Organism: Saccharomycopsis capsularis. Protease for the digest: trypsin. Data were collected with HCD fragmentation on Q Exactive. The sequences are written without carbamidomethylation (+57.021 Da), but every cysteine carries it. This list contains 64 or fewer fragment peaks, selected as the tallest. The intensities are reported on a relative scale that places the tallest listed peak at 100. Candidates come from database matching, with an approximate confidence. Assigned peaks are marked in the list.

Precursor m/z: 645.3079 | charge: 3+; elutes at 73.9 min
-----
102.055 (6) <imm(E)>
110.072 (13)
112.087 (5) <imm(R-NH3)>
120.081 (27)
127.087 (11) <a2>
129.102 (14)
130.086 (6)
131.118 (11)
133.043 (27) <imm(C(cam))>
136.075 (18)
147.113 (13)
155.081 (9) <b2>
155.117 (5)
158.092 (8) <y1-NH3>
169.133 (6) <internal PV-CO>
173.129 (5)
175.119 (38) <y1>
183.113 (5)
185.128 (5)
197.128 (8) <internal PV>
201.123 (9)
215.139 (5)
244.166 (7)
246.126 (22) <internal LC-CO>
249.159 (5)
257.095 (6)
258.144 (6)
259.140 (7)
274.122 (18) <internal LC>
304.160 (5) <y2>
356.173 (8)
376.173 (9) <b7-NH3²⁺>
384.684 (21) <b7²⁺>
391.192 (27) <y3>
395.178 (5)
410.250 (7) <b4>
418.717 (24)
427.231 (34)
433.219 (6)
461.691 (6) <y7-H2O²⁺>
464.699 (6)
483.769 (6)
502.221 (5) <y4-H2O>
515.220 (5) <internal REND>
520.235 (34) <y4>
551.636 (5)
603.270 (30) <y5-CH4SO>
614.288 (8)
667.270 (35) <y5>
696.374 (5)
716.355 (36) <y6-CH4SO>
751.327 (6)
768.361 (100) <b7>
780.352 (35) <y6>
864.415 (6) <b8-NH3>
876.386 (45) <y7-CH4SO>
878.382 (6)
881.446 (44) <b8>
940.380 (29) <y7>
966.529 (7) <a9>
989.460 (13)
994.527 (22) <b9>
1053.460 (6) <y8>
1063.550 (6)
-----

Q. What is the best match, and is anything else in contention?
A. GPVRENDILCLM[+15.9949]ESER, 0.99

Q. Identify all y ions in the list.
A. y1, y2, y3, y4, y5, y6, y7 and y8.

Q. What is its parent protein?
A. Ribosomal 40S subunit protein S28B (DASC09_003420, A0AAV5QEH0, Saccharomycopsis crataegensis), residues 47 to 62.